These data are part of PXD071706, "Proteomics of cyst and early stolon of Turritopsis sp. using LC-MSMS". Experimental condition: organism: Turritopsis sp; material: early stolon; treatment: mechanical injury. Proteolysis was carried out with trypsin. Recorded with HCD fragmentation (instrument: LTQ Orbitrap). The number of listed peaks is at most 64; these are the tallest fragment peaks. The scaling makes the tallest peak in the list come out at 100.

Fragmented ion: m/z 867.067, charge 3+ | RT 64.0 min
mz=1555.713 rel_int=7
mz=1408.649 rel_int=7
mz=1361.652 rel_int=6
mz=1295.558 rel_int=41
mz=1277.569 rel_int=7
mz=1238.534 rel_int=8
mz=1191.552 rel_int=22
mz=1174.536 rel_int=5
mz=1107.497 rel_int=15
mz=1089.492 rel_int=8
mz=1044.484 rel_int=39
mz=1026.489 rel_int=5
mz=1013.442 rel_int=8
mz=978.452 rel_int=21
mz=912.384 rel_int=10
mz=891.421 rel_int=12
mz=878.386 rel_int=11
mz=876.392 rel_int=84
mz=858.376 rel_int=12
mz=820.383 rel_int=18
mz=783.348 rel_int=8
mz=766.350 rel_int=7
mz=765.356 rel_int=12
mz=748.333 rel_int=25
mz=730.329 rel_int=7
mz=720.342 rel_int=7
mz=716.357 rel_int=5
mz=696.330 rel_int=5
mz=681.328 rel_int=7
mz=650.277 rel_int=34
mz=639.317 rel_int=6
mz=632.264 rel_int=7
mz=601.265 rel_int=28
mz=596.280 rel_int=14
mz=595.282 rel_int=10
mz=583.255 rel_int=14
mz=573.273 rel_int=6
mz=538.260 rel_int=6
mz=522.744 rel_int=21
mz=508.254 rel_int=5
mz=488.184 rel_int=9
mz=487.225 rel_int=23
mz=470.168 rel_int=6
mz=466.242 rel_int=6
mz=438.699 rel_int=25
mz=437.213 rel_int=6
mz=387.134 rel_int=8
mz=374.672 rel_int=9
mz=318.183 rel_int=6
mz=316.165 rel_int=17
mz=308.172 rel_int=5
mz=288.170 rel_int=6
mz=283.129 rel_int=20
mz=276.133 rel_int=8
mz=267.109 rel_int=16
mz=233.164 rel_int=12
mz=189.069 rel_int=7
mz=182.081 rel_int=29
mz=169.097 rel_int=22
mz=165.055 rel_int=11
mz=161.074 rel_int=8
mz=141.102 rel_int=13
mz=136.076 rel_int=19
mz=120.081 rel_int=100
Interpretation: C(+57.02)PEVLFQPSFVGM(+15.99)EAAGIHETTY
Probability correct: 90%
Mods: carbamidomethylation on C1 and oxidation on M13 | Chemical formula: C116H171N27O37S2 | Calculated mass: 2598.1771 Da | Bond coverage: 8 of 22 | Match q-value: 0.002 | Precursor neutral mass: 2598.179 Da
Fragment ions: 182.081 = y1 +Y, 283.129 = y2 +T, 650.277 = y5 +HET, 820.383 = y7 +GI, 891.421 = y8 +A, 1238.534 = y11 +M(+15.99)EA, 1295.558 = y12 +G, 387.134 = b3 +C(+57.02)PE, 1361.652 = b12, 632.264 = y5-H2O, 437.213 = y8-H2O(2+), 1174.536 = y11-CH4SO, 308.172 = int. GIH, 120.081 = imm F, 136.076 = imm Y